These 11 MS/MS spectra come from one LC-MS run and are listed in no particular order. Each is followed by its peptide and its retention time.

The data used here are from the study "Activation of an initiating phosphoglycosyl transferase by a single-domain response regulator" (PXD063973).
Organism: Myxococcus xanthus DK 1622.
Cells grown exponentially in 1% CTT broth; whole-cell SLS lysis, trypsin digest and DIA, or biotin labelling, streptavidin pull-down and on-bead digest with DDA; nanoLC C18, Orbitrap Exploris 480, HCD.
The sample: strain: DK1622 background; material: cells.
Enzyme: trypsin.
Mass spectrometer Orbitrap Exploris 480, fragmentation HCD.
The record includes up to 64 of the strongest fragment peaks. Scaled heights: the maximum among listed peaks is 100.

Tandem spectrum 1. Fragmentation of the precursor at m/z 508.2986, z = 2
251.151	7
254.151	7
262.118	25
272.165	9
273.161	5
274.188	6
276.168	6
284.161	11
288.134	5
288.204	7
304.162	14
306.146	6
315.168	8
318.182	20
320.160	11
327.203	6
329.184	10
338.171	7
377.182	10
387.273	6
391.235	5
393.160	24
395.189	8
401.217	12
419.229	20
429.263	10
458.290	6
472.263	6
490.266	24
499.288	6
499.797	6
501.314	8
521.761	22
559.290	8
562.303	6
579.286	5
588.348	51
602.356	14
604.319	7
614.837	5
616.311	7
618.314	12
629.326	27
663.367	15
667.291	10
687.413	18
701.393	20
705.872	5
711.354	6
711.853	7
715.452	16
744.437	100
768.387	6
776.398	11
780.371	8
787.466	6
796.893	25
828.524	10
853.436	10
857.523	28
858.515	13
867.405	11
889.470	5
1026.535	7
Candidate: SALGVSNLVR
Confidence: almost certain, 99%
Interpreted peaks:
b3-H2O: 254.151
b3: 272.165
y2: 274.188
SNL internal: 315.168
NLV internal: 327.203
b4: 329.184
y3: 387.273
y8++: 429.263
p-H2O++: 499.288
y4: 501.314
y5: 588.348
b7: 629.326
y6: 687.413
y7: 744.437
y8: 857.523
Recorded at 22.2 min

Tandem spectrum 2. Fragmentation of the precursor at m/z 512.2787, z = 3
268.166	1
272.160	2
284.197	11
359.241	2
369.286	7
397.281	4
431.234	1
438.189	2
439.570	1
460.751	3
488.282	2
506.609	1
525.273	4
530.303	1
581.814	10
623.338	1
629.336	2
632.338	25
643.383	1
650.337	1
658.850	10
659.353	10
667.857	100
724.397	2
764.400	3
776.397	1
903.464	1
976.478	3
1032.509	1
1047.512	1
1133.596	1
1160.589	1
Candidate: SLATLERFEEALR
Confidence: almost certain, 99%
Interpreted peaks:
b3: 272.160
y3: 359.241
y7++: 460.751
y4: 488.282
p-NH3+++: 506.609
y8++: 525.273
y9++: 581.814
y10-H2O++: 623.338
y10++: 632.338
y11-H2O++: 658.850
y11-H2O++ iso1: 659.353
y11++: 667.857
y12++: 724.397
y6: 764.400
y7-NH3: 903.464
y8-NH3: 1032.509
Recorded at 32.0 min

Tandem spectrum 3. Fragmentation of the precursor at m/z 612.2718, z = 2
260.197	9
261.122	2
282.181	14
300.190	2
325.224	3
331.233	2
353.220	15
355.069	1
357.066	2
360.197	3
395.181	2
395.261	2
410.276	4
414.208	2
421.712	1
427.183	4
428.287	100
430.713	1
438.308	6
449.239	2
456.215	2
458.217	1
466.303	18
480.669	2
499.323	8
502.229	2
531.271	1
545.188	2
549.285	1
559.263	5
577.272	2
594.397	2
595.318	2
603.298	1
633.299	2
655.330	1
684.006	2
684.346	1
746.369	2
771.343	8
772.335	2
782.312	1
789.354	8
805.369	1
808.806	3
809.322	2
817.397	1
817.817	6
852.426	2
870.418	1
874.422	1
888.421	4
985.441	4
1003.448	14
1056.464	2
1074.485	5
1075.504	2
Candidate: EQRYPDVDAM
Confidence: almost certain, 99%
Interpreted peaks:
b6++: 395.181
b3: 414.208
PDVD internal: 427.183
b8++: 502.229
b4-H2O: 559.263
b4: 577.272
b6-H2O: 771.343
b6: 789.354
b7-H2O: 870.418
b7: 888.421
b8-H2O: 985.441
b8: 1003.448
b9: 1074.485
Recorded at 18.9 min

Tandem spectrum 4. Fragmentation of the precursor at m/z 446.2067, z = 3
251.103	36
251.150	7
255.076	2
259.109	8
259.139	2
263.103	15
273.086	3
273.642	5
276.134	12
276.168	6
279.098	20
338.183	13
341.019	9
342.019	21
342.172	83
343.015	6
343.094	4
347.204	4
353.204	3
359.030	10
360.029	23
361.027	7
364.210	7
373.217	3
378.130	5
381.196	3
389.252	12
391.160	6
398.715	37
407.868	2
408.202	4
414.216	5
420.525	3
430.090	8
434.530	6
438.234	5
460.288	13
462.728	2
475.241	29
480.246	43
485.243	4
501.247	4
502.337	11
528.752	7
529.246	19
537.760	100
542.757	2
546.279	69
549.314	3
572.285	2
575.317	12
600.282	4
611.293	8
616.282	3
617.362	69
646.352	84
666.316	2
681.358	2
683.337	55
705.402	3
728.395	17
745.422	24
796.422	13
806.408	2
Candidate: DFDYLHAHYR
Confidence: almost certain, 99%
Interpreted peaks:
DY-CO internal: 251.103
LH internal: 251.150
b2: 263.103
y4++: 273.642
DY internal: 279.098
y2: 338.183
y5++: 342.172
b3: 378.130
y6++: 398.715
y9+++: 407.868
YLH internal: 414.216
y3: 475.241
y7++: 480.246
y8-H2O++: 528.752
y8++: 537.760
y4: 546.279
y9++: 611.293
y5-NH3: 666.316
y5: 683.337
y6: 796.422
Recorded at 18.7 min

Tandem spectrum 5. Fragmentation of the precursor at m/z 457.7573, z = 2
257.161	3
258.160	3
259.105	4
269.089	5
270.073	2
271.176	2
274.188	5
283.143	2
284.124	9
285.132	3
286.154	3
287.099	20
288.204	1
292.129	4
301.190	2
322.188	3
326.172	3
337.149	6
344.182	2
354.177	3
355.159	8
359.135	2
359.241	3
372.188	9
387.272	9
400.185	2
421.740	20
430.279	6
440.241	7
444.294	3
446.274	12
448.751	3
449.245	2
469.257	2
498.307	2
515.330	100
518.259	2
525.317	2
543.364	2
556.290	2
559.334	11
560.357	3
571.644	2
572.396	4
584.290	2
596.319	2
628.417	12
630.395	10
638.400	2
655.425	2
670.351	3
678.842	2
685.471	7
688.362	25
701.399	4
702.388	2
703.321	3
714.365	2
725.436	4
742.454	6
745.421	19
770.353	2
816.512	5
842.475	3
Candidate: GDNIGALVR
Confidence: almost certain, 99%
Interpreted peaks:
y2-NH3: 257.161
a3: 259.105
b3-H2O: 269.089
b3-NH3: 270.073
y2: 274.188
b3: 287.099
a4: 372.188
y3: 387.272
b4: 400.185
p-H2O++: 448.751
p-NH3++: 449.245
y5-NH3: 498.307
y5: 515.330
y6: 628.417
y7-NH3: 725.436
y7: 742.454
Recorded at 19.3 min

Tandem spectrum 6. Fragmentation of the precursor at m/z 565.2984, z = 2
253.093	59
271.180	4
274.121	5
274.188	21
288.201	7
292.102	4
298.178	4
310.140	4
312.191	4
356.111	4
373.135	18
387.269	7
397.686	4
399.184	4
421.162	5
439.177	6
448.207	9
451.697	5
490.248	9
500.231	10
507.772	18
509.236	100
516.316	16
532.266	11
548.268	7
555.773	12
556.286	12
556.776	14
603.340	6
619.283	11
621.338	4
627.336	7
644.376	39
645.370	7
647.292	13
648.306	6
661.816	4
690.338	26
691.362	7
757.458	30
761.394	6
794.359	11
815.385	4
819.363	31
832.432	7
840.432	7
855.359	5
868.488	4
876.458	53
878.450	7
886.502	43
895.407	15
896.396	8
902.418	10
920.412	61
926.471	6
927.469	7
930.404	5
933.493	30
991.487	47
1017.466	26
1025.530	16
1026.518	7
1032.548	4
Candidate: NEEIQEVIR
Confidence: almost certain, 99%
Interpreted peaks:
y2-NH3: 271.180
y2: 288.201
b3-NH3: 356.111
b3: 373.135
y3: 387.269
y4: 516.316
p-H2O++: 556.286
p-NH3++: 556.776
y5-NH3: 627.336
y5: 644.376
y6: 757.458
y7-H2O: 868.488
y7: 886.502
Recorded at 19.1 min

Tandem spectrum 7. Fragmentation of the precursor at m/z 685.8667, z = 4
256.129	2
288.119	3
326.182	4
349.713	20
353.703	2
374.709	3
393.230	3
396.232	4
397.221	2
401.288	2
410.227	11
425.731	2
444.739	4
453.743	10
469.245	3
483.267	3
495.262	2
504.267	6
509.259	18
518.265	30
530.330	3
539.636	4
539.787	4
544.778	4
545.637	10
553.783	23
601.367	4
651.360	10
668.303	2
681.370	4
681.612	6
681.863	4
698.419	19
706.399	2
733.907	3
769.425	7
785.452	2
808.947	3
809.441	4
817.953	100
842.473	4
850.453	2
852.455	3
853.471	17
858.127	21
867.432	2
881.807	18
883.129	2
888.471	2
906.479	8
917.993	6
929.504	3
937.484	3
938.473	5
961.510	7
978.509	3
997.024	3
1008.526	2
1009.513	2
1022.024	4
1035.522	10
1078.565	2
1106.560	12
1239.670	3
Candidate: PASARPAPASEAPAARPAAASGSPAELLR
Confidence: almost certain, 99%
Interpreted peaks:
b3: 256.129
ASE internal: 288.119
b7++: 326.182
y6++: 349.713
b8++: 374.709
y7++: 393.230
y3: 401.288
b9++: 410.227
b10-H2O++: 444.739
b10++: 453.743
b5: 483.267
b11-H2O++: 509.259
b11++: 518.265
y4: 530.330
b12-H2O++: 544.778
y17+++: 545.637
b12++: 553.783
y5: 601.367
b7: 651.360
p-H2O++++: 681.370
p-NH3++++: 681.612
p-NH3++++ iso1: 681.863
y6: 698.419
y15++: 733.907
y16++: 769.425
y7: 785.452
y17-H2O++: 808.947
y17-NH3++: 809.441
y17++: 817.953
y8: 842.473
y18++: 853.471
y27+++: 858.127
y28+++: 881.807
b10-H2O: 888.471
b10: 906.479
y19++: 917.993
y9: 929.504
y20++: 961.510
b22++: 978.509
y21++: 997.024
b23++: 1022.024
b11: 1035.522
a12: 1078.565
b12: 1106.560
y13: 1239.670
Recorded at 19.6 min

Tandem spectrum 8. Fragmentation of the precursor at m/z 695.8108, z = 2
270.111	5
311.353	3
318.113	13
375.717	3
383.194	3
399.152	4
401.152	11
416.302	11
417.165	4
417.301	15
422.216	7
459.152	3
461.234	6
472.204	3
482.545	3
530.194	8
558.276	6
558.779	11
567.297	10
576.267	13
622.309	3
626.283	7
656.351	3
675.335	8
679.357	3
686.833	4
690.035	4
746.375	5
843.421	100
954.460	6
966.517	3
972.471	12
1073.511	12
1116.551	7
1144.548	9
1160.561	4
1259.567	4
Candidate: MDATEPAVDQDAK
Confidence: almost certain, 99%
Interpreted peaks:
b3: 318.113
PAVD internal: 383.194
b4-H2O: 401.152
DATE internal: 417.165
y8++: 422.216
y4: 461.234
b5-H2O: 530.194
y5: 576.267
PAVDQD internal: 626.283
y6: 675.335
y7: 746.375
y8: 843.421
y9-H2O: 954.460
y9: 972.471
y10: 1073.511
y11: 1144.548
y12: 1259.567
Recorded at 12.9 min

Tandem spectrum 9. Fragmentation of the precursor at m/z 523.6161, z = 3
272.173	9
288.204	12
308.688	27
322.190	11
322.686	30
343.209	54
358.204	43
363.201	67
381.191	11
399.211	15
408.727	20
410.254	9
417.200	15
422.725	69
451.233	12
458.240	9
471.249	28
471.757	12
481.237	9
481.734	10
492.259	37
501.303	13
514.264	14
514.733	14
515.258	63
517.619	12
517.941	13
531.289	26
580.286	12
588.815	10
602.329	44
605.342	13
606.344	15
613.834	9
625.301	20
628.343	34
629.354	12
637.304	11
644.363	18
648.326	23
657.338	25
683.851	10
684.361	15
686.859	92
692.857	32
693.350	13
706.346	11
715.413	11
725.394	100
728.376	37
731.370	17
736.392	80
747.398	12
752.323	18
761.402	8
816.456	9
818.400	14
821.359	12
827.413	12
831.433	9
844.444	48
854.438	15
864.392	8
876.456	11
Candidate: PVGRPHAEPLGDAPR
Confidence: almost certain, 99%
Interpreted peaks:
y2: 272.173
b6++: 322.686
y3: 343.209
b7++: 358.204
y7++: 363.201
b4: 410.254
b8++: 422.725
y4: 458.240
b9++: 471.249
y5: 515.258
p-NH3+++: 517.941
y6: 628.343
b6: 644.363
y13++: 686.859
y7: 725.394
y14++: 736.392
b8-NH3: 827.413
b8: 844.444
y8: 854.438
Recorded at 11.7 min

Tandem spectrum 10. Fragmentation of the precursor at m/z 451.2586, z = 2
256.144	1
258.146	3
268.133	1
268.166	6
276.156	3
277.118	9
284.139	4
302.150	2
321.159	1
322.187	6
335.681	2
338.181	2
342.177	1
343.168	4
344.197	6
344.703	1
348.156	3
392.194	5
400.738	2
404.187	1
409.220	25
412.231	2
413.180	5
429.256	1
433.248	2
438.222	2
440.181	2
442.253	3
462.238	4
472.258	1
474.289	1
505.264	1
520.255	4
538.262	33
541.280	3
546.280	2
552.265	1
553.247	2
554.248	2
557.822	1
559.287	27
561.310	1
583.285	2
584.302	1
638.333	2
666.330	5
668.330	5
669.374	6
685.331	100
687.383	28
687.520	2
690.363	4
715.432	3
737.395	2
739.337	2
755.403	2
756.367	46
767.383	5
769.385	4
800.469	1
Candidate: TIKPWEK
Confidence: almost certain, 99%
Interpreted peaks:
y2-H2O: 258.146
y2: 276.156
y5-NH3++: 335.681
y5++: 344.197
y6++: 400.738
PWE internal: 413.180
p-H2O++: 442.253
y3: 462.238
y4-H2O: 541.280
y4: 559.287
y5-H2O: 669.374
y5: 687.383
b6-H2O: 737.395
b6: 755.403
y6: 800.469
Recorded at 22.2 min

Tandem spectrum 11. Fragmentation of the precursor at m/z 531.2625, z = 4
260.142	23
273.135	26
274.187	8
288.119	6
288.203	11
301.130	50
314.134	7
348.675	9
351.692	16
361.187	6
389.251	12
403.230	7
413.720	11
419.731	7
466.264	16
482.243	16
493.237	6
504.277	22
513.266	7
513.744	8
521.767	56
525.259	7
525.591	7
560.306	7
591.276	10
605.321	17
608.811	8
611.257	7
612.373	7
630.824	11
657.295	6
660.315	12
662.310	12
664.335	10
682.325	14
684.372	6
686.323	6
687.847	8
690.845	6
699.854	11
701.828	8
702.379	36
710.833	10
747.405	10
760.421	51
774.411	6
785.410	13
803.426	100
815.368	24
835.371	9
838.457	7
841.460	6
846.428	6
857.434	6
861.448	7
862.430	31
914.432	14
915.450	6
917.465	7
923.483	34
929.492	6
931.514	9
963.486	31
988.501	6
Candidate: NTGHGGSLATTHANTPTDTLR
Confidence: almost certain, 99%
Interpreted peaks:
y2: 288.203
PTD internal: 314.134
y6++: 351.692
y3: 389.251
y4: 504.277
y5: 605.321
b7: 611.257
b14++: 660.315
y12++: 664.335
y6-H2O: 684.372
y13-H2O++: 690.845
y13++: 699.854
b15-H2O++: 701.828
y6: 702.379
b15++: 710.833
y7-H2O: 785.410
y7: 803.426
y8: 917.465
y9: 988.501
Recorded at 12.4 min